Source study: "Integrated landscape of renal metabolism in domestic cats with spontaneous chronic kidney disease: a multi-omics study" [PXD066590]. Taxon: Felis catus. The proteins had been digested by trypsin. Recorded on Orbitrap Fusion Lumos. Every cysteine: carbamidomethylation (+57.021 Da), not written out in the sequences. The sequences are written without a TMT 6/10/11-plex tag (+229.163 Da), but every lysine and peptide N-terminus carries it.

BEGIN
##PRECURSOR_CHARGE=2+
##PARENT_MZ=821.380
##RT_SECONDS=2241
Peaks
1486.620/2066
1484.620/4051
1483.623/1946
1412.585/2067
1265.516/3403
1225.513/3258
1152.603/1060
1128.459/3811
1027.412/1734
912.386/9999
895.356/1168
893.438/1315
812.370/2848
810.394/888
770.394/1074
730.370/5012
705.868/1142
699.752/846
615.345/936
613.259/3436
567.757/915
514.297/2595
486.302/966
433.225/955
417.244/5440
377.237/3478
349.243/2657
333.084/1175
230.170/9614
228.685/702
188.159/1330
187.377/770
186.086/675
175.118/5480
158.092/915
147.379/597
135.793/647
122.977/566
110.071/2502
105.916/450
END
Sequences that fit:
1) FHTDYGCDIER (firm)
Molecular formula: C68[13C]4H105N18[15N]O23S; Monoisotopic mass: 1640.7456 Da; Intensity explained: 76%; From protein: Sushi domain containing 2 (SUSD2, A0ABI7ZJR8); Location: 328-338; Taxon: Felis catus; Residues whose order the peaks leave open: G6-D8, I9-E10
Marked peaks:
175.118: y1
417.244: y3
912.386: y7
1027.412: y8
1128.459: y9
1265.516: y10
377.237: b1
514.297: b2
615.345: b3
730.370: b4
893.438: b5
1225.513: b8
613.259: b8(2+)
158.092: y1-NH3
895.356: y7-NH3
349.243: a1
486.302: a2
812.370: parent-H2O(2+)
333.084: int(GCD)
110.071: imm H
230.170: cleaved tag